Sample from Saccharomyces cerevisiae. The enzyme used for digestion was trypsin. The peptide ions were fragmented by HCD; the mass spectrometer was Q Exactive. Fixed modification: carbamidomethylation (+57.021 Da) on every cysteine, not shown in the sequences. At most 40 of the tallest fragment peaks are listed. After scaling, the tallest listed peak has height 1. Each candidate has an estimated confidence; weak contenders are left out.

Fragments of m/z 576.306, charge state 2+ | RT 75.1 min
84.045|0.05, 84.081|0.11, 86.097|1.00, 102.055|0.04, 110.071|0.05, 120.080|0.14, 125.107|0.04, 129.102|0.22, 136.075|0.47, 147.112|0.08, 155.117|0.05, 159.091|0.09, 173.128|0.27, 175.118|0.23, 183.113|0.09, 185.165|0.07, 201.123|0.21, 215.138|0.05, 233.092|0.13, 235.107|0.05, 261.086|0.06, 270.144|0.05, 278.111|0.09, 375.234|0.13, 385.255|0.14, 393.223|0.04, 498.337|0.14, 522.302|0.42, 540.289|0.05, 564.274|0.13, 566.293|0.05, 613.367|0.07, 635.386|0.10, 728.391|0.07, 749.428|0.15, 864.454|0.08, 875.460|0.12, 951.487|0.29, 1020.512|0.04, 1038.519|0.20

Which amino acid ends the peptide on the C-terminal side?
Arginine (R)

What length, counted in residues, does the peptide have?
Residues: 10.

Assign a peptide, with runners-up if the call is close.
LSSDNIFSLR
ID confidence: 99%

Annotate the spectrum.
imm L/I (86.097), imm F (120.080), a2 (173.128), y1 (175.118), b2-H2O (183.113), b2 (201.123), int. FS (235.107), b3-H2O (270.144), y3 (375.234), y4 (522.302), y5 (635.386), y6 (749.428), y7 (864.454), y8 (951.487), y9-H2O (1020.512), y9 (1038.519)